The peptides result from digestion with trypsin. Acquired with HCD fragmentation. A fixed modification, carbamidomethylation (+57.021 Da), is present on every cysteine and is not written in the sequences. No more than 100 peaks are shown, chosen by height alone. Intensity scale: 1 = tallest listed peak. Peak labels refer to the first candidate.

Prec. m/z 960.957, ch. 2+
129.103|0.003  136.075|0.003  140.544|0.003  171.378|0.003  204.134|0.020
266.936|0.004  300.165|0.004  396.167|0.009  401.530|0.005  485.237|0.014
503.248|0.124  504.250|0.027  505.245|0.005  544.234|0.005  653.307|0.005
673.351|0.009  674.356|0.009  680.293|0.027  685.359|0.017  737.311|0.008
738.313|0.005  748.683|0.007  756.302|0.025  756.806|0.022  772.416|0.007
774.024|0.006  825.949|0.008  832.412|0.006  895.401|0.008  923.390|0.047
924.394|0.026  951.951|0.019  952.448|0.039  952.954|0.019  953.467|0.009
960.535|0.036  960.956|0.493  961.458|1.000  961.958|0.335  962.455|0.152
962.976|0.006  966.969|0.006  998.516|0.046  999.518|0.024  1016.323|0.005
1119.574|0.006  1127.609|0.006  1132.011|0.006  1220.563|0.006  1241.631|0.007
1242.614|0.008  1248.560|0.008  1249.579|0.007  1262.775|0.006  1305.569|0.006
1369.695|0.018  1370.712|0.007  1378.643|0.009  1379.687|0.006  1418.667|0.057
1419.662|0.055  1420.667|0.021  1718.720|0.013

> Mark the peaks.
204.134 is y2 +GK, 503.248 is y5 +PSD, 673.351 is y7 +GI, 772.416 is y8 +V, 998.516 is y10 +PE, 1241.631 is y12 +GW, 396.167 is b3 +(pyro)-QFH, 680.293 is b5 +FH, 737.311 is b6 +G, 923.390 is b7 +W, 1248.560 is b10 +PEV, 1305.569 is b11 +G, 1418.667 is b12 +I, 129.103 is y1-H2O, 485.237 is y5-H2O, 895.401 is a7, 1220.563 is a10, 951.951 is precursor-H2O++, 952.448 is precursor-NH3++, 960.956 is precursor++, 504.250 is y5 isotope, 674.356 is y7 isotope, 738.313 is b6 isotope, 924.394 is b7 isotope, 952.954 is precursor-NH3++ isotope, 961.458 is precursor++ isotope, 961.958 is precursor++ 2nd isotope, 962.455 is precursor++ 3rd isotope, 999.518 is y10 isotope, 1419.662 is b12 isotope, 1420.667 is b12 2nd isotope

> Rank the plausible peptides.
(pyro)-QFHFHGWPEVGIPSDGK
Conf.: 0.99
Also possible: none in contention

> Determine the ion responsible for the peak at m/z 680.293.
Ion: b5. m/z: 680.293. Corresponds to the first 5 residues (QFHFH), charge 1+.

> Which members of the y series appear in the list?
y2, y5, y7, y8, y10 and y12.

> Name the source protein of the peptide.
Receptor-type tyrosine-protein phosphatase alpha (PTPRA, P18433), residues 691 to 707.